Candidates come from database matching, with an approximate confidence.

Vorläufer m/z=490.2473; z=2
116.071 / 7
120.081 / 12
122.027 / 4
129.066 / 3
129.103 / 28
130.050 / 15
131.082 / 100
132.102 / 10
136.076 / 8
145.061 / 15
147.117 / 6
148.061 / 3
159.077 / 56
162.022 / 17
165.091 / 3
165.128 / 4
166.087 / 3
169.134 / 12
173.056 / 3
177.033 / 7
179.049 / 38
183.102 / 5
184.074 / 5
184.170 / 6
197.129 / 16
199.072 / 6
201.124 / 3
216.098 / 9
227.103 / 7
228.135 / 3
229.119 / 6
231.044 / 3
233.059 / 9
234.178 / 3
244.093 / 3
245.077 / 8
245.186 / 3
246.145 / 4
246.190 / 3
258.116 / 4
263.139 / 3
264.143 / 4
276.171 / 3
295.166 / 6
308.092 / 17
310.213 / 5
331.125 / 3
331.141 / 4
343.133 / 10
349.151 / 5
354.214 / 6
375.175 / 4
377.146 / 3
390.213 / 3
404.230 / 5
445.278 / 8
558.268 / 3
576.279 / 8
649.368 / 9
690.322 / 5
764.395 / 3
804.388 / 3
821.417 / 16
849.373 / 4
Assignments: 120.081 = Imm-F; 131.082 = a2; 132.102 = y1; 159.077 = b2; 216.098 = b3; 228.135 = y2-H2O; 229.119 = y2-NH3; 244.093 = int. AGD; 246.145 = y2; 331.125 = b4; 377.146 = int. GDGF; 404.230 = int. GFKA; 445.278 = y4; 649.368 = y6; 764.395 = y7; 804.388 = y8-NH3; 821.417 = y8
Putative IDs: {"SAGDGFKANL": "99%"}
Mods: none | Chemical formula: C42H66N12O15 | Precursor mass error: +3.0 ppm | Matched intensity: 42% | Cleavages seen: 6 of 9 | Source protein: Sterol carrier protein 2 (Scp2, P32020) | Residues: 426-435 | Observed mass: 978.480 Da | Order not fixed by the main ion series: S1-A2, G5-F6, K7-A8

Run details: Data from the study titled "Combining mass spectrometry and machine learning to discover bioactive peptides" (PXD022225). Origin (species): Mus musculus. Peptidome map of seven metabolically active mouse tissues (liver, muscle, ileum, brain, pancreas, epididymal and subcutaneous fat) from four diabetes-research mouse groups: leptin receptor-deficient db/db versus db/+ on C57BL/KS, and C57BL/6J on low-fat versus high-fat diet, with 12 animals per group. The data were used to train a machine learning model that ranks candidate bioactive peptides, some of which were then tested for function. Heat-stabilized tissue extracted with 0.5% acetic acid or 6 M urea, 10 kDa MWCO filtration, C8 StageTips, no reduction/alkylation; nano-LC C18 160 min gradient on Q Exactive/QE HF, top6 HCD DDA. Conditions of this sample: material: liver; strain: C57BL/KS; genotype: Lepr db/+; health: lean control; time: age 15 weeks. A protease was not used on the sample before the peptides were measured. MS/MS fragmentation: HCD.